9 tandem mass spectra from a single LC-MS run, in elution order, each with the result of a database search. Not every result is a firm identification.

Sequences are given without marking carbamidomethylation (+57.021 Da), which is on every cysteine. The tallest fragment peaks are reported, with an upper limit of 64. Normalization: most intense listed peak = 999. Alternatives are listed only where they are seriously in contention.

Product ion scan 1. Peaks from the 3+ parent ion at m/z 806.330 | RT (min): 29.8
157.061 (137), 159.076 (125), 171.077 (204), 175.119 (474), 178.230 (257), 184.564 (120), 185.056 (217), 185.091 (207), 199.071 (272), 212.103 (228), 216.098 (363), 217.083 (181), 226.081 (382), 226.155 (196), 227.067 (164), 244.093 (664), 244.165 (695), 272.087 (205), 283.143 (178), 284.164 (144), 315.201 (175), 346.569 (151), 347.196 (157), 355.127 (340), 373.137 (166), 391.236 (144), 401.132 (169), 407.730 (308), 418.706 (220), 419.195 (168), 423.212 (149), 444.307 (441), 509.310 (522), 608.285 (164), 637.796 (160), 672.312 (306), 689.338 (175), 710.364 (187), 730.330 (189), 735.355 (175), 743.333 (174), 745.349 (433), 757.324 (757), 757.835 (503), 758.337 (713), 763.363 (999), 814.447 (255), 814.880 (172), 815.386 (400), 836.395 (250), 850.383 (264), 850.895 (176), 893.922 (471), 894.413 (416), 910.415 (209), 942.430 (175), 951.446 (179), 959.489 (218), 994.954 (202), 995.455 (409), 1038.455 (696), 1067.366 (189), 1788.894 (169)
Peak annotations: y1 = 175.119, a2 = 216.098, b2-H2O = 226.081, b2-NH3 = 227.067, b2 = 244.093, b4-NH3 = 401.132, y7^2+ = 407.730, y3 = 444.307, y11^2+ = 637.796, y12-H3PO4^2+ = 672.312, y14-H3PO4^2+ = 758.337, y7 = 814.447, y15-H3PO4^2+ = 814.880, y16-H3PO4^2+ = 850.383, y17-H3PO4^2+ = 893.922, y18-H3PO4^2+ = 951.446, y19-H3PO4^2+ = 994.954, y19-H3PO4^2+ isotope = 995.455, y20-H3PO4^2+ = 1038.455
Potential peptides:
* NESSDSALGDS[+79.9663]ESEDTGPDIRR: moderate, 70%
* NESSDSALGDSES[+79.9663]EDTGPDIRR: very low, 25%
The site of the modification is ambiguous.

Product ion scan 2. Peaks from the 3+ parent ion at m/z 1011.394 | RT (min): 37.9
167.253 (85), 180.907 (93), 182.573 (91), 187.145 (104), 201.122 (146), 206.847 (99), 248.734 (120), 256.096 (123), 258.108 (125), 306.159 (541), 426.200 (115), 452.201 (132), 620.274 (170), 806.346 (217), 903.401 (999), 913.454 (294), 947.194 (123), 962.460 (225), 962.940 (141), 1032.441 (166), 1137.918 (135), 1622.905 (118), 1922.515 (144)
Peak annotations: a2 = 201.122, GEA internal = 258.108, y2 = 306.159, b5-H2O = 426.200, y8^2+ = 452.201, y5 = 620.274, y7 = 806.346, y8 = 903.401, y9 = 1032.441
Potential peptides:
* DLGSAAAS[+79.9663]GESAGGGDGGSDTAEEPGEAQDMR: very low, 15%
* DLGSAAASGES[+79.9663]AGGGDGGSDTAEEPGEAQDMR: very low, 10%
* DLGSAAASGESAGGGDGGS[+79.9663]DTAEEPGEAQDMR: very low, 10%
* DLGS[+79.9663]AAASGESAGGGDGGSDTAEEPGEAQDMR: very low, 10%
The site of the modification is ambiguous.

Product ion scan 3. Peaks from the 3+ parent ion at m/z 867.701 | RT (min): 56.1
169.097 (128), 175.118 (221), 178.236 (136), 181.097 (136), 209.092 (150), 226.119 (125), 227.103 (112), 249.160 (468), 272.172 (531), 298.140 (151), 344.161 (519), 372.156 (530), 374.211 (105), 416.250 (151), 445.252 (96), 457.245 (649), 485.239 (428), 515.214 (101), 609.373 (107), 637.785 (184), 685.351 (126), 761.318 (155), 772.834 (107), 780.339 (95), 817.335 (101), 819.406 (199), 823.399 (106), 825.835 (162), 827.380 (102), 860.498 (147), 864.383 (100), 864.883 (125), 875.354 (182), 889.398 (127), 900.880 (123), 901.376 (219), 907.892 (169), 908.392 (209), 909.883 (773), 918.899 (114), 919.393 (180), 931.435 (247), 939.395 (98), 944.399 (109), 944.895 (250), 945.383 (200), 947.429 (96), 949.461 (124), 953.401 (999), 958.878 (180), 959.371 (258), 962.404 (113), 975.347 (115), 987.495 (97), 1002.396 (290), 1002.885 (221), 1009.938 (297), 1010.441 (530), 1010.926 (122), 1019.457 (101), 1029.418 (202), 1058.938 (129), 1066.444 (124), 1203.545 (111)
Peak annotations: PA internal = 169.097, y1 = 175.118, a2 = 181.097, b2 = 209.092, y2 = 272.172, PAE internal = 298.140, a3 = 344.161, b3 = 372.156, PYL internal = 374.211, a4 = 457.245, b4 = 485.239, y7^2+ = 515.214, y10-H3PO4^2+ = 637.785, b6 = 685.351, y12-H3PO4^2+ = 761.318, y13-H3PO4^2+ = 825.835, y15-H3PO4^2+ = 909.883, y7-H3PO4 = 931.435, y16-H3PO4^2+ = 953.401, y15^2+ = 958.878, y15^2+ isotope = 959.371, y16^2+ = 1002.396, y17-H3PO4^2+ = 1009.938, y17-H3PO4^2+ isotope = 1010.441, y7 = 1029.418, y17^2+ = 1058.938
Potential peptides:
* [-17.0265]-QPYLLSPAESCPMDHHRCS[+79.9663]PR: very high, 99%

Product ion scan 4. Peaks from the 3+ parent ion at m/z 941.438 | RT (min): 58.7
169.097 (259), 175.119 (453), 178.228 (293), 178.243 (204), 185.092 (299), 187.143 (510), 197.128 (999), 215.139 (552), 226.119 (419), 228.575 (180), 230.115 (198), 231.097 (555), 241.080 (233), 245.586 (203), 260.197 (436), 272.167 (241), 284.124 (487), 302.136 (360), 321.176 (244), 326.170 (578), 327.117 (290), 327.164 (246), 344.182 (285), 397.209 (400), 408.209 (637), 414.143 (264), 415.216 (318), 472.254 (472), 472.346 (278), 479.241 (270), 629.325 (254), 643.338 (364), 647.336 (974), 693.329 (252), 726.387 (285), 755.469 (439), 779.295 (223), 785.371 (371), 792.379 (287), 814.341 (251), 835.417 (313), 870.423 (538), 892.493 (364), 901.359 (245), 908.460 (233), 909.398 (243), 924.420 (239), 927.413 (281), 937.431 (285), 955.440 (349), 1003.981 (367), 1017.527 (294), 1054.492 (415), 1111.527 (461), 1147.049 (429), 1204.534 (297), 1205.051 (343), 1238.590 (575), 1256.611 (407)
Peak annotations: a2 = 187.143, b2-H2O = 197.128, b2 = 215.139, AAS internal = 230.115, TEA-H2O internal = 284.124, TEA internal = 302.136, y3 = 321.176, b3-H2O = 326.170, PAAS internal = 327.164, b3 = 344.182, b4-H2O = 397.209, y4 = 408.209, b4 = 415.216, y5 = 479.241, y7-H2O = 629.325, y7 = 647.336, y8 = 814.341, y9 = 901.359, b9-H2O = 927.413, y24^2+ = 1204.534, y14-H3PO4 = 1256.611
Potential peptides:
* LTEAPSCSVSISHVGPIADSS[+79.9663]PAASSSK: moderate, 70%
* LTEAPSCSVSISHVGPIADS[+79.9663]SPAASSSK: very low, 15%
The site of the modification is ambiguous.

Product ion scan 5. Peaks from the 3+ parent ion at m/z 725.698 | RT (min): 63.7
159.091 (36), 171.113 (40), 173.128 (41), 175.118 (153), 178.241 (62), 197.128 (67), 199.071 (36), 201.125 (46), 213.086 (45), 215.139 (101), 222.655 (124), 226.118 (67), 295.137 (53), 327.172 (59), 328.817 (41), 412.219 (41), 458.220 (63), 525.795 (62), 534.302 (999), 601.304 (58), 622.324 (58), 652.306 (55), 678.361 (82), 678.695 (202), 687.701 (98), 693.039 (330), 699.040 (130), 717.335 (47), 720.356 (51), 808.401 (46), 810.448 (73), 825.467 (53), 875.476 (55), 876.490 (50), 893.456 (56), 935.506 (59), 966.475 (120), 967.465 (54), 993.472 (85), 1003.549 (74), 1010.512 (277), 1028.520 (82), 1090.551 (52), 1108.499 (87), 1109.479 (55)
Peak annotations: y1 = 175.118, VP internal = 197.128, DP internal = 213.086, y3^2+ = 222.655, PQ internal = 226.118, b3-H3PO4 = 327.172, PQSV internal = 412.219, b4-H3PO4 = 458.220, y9-NH3^2+ = 525.795, y9^2+ = 534.302, precursor-H3PO4^3+ = 693.039, y14^2+ = 810.448, y7-NH3 = 825.467, b8 = 993.472, b9-H3PO4 = 1010.512, b9 = 1108.499
Potential peptides:
* RTS[+79.9663]MPLLNDPQSVPDRLR: low, 55%
* RT[+79.9663]SMPLLNDPQSVPDRLR: very low, 30%
The site of the modification is ambiguous.

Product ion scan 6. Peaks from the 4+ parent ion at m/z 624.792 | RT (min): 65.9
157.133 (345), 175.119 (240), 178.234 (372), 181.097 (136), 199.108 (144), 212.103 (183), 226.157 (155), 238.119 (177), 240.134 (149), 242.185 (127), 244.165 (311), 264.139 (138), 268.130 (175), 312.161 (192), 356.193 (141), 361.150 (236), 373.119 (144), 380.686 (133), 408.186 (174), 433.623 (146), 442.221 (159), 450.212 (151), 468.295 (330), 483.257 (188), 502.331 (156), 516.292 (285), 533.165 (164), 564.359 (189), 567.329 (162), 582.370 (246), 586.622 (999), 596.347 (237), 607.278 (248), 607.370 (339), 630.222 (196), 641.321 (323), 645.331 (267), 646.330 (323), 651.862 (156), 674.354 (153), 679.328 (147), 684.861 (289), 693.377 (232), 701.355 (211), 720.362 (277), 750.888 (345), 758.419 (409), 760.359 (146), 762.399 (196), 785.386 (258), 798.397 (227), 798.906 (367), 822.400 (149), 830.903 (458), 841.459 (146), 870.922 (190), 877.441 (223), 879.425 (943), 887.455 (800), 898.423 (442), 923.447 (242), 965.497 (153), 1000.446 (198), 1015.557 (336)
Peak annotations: y1 = 175.119, b2-NH3 = 199.108, LK internal = 242.185, b4-H3PO4 = 356.193, b7-H2O^2+ = 361.150, PCD internal = 373.119, y4 = 516.292, CDQE internal = 533.165, y14^3+ = 586.622, PCDQE internal = 630.222, b7-H3PO4 = 641.321, y5 = 645.331, y11-NH3^2+ = 684.861, y11^2+ = 693.377, y12^2+ = 750.888, y6 = 758.419, y13-NH3^2+ = 822.400, y13^2+ = 830.903, y14-NH3^2+ = 870.922, y14^2+ = 879.425, y7 = 887.455, y8 = 1015.557
Potential peptides:
* SKS[+79.9663]APTSPCDQELKELENNIR: low, 40%
* S[+79.9663]KSAPTSPCDQELKELENNIR: very low, 25%
* SKSAPTS[+79.9663]PCDQELKELENNIR: very low, 25%
The site of the modification is ambiguous.

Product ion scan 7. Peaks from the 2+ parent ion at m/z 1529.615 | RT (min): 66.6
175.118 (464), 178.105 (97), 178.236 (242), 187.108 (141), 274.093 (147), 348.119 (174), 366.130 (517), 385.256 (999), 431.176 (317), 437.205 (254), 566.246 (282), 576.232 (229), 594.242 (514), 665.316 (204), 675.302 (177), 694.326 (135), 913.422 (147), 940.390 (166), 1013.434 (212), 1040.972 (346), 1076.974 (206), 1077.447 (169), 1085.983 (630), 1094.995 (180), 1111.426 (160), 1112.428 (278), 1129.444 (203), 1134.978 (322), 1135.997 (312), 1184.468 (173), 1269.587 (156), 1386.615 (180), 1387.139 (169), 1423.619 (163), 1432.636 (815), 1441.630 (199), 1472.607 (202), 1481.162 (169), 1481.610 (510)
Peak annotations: y1 = 175.118, b3-H2O = 348.119, b3 = 366.130, y3 = 385.256, SDVE internal = 431.176, a5 = 566.246, b5-H2O = 576.232, b5 = 594.242, b6-H2O = 675.302, y10-H3PO4 = 1111.426
Potential peptides:
* YSDVEVPASVTGHSFASDGDS[+79.9663]GTCS[+79.9663]PLR: very low, 20%
* YSDVEVPASVTGHSFAS[+79.9663]DGDSGTCS[+79.9663]PLR: very low, 10%
* YSDVEVPASVTGHS[+79.9663]FASDGDSGTCS[+79.9663]PLR: very low, 10%
The site of the modification is ambiguous.

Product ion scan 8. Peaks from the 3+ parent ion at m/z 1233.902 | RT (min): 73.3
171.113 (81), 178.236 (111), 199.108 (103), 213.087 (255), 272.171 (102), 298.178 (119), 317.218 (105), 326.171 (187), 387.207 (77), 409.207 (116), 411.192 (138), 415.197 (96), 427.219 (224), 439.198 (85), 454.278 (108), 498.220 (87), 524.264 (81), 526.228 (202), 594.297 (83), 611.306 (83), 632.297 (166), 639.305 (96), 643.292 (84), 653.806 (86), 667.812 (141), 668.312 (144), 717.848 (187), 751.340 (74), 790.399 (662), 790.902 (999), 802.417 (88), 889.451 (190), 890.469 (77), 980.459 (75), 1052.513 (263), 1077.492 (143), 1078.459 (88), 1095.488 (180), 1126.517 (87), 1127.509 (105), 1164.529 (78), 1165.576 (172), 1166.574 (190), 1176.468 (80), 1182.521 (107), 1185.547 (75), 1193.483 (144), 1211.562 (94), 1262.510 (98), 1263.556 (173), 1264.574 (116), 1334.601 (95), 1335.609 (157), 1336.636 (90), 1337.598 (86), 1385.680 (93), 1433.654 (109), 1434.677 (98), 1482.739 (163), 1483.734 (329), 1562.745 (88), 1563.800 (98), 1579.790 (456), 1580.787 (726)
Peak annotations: y3 = 317.218, PDI internal = 326.171, PPGY internal = 415.197, TPDI internal = 427.219, b5-H3PO4 = 439.198, y4 = 454.278, b6-H3PO4 = 526.228, PDITSE internal = 643.292, b8-H3PO4 = 751.340, y14^2+ = 790.399, y14^2+ isotope = 790.902, y7 = 802.417, y8 = 889.451, y9 = 1052.513, b12-NH3 = 1176.468, b12 = 1193.483, b13-H2O = 1262.510, y12 = 1385.680, y13 = 1482.739, y14 = 1579.790, y14 isotope = 1580.787
Potential peptides:
* S[+79.9663]PSANSPQSSAVSPTPDITSEPPGYIYSSNFHAVK: moderate, 75%
* SPSANS[+79.9663]PQSSAVSPTPDITSEPPGYIYSSNFHAVK: very low, 10%
The site of the modification is ambiguous.

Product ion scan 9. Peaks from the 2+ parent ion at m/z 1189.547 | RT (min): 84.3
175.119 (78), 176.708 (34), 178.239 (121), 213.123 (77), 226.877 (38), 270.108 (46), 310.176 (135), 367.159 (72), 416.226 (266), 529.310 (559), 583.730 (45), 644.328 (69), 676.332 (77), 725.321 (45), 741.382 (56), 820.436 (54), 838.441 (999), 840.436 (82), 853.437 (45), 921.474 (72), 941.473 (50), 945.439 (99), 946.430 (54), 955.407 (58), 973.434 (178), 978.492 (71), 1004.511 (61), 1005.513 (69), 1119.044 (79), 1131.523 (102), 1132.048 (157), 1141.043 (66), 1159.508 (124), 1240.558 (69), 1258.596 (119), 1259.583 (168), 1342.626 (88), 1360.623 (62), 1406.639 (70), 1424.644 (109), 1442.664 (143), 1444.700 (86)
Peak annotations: y1 = 175.119, y4 = 416.226, y5 = 529.310, y6 = 644.328, y7 = 741.382, y8-H2O = 820.436, y8 = 838.441, y9-H3PO4 = 921.474, a10 = 945.439, b10 = 973.434, a11 = 1131.523, b11 = 1159.508, b12-H2O = 1240.558, b12 = 1258.596, b14-H3PO4 = 1442.664
Potential peptides:
* SFGSGTELGHWVTT[+79.9663]PPDIPGSR: high, 90%

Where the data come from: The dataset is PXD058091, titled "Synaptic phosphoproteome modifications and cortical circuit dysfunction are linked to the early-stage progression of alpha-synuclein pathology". Sample source (organism): Mus musculus. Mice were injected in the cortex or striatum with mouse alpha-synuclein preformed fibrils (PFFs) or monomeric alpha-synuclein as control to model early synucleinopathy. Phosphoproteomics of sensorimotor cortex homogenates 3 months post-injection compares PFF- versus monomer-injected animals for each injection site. The sample: strain: C57; material: sensorimotor cortex homogenate; treatment: alpha-synuclein preformed fibrils; time: 3 months post-injection; extract: phosphopeptide enrichment (PolyMAC). Proteins were subjected to digestion with trypsin. Acquisition details: instrument Orbitrap Fusion Lumos, fragmentation HCD.